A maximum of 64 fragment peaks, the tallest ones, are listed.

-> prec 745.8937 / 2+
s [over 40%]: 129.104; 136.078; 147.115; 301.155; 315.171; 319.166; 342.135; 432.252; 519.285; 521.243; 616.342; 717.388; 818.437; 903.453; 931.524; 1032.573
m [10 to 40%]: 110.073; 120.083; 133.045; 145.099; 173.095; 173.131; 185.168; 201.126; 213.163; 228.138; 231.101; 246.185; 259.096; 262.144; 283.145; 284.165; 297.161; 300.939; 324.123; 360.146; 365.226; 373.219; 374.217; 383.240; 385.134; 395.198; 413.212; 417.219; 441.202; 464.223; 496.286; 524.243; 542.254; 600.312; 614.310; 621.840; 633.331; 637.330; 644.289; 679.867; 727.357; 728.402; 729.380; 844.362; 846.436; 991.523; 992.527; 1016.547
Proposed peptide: EETVTITTPTGDVK 0.99
Molecular formula: C63H107N15O26
Calculated monoisotopic mass: 1489.7512 Da
Error: +14.5 ppm
Explained intensity: 35%
Bonds covered: 10 of 13
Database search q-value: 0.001
Neutral mass: 1489.773 Da
Explained peaks: y(10) at 1032.573, y(8) at 818.437, y(5) at 519.285, y(6) at 616.342, b(3)-H2O at 342.135, y(1)-H2O at 129.104, y(1) at 147.115, y(7) at 717.388, y(9) at 931.524, b(2) at 259.096, b(3) at 360.146, b(5)-H2O at 542.254, b(4)-H2O at 441.202, a(2) at 231.101, y(2) at 246.185

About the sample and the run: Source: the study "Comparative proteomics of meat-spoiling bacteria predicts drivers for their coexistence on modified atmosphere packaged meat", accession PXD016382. Conditions of this sample: material: bacterial cells; medium: meat simulation medium; time: exponential growth phase. The peptides come from proteins digested with trypsin. MS instrument: Q Exactive HF-X | fragmentation: HCD.